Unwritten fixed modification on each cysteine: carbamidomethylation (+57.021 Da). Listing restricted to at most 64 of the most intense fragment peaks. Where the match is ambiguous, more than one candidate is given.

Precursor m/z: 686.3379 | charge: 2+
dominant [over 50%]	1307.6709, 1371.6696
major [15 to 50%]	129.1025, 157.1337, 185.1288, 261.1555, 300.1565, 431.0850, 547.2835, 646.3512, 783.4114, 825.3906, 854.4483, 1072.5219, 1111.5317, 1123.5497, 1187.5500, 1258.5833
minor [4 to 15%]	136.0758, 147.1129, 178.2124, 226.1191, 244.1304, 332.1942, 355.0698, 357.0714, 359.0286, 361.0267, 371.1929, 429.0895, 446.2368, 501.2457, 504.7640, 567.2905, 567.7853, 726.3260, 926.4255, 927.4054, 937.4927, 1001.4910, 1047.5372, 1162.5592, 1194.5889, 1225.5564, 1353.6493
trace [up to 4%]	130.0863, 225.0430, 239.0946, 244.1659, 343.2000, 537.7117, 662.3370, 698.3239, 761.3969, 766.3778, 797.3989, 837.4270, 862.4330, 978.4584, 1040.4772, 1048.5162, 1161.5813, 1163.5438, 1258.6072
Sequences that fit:
#1 IADAM(ox)AHVTNANK, 0.99
Mods: oxidation on M5 | Calculated mass: 1370.6612 Da | Precursor mass error: -0.0 ppm | Backbone bonds with an ion: 12 of 12 | Protein: N-alpha-acetyltransferase 40 (LOC113498728, A0A7E5W2C7) | Species: Trichoplusia ni | Measured neutral mass: 1370.661 Da | Order not fixed by the main ion series: none
Interpreted peaks: 147.1129: y_1; 261.1555: y_2; 332.1942: y_3; 446.2368: y_4; 547.2835: y_5; 646.3512: y_6; 783.4114: y_7; 854.4483: y_8; 1001.4910: y_9; 501.2457: y_9++; 1072.5219: y_10; 1187.5500: y_11; 1258.5833: y_12; 185.1288: b_2; 300.1565: b_3; 371.1929: b_4; 726.3260: b_7; 825.3906: b_8; 1040.4772: b_10; 1111.5317: b_11; 1225.5564: b_12; 129.1025: y_1-H2O; 130.0863: y_1-NH3; 244.1304: y_2-NH3; 766.3778: y_7-NH3; 837.4270: y_8-NH3; 1123.5497: y_11-CH4SO; 1194.5889: y_12-CH4SO; 761.3969: b_8-CH4SO; 157.1337: a_2; 343.2000: a_4; 797.3989: a_8; 1371.6696: precursor

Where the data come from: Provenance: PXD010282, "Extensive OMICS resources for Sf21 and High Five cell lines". Organisms in this study: Spodoptera frugiperda and Trichoplusia ni. Experimental condition: strain: High Five; material: cells; extract: tryptic peptides, high pH reversed-phase prefractionated; method: MaxQuant Andromeda peak list, HCD FTMS. Digestion protease: trypsin. Fragment m/z values are singly charged equivalents where a charge could be assigned, and as recorded otherwise.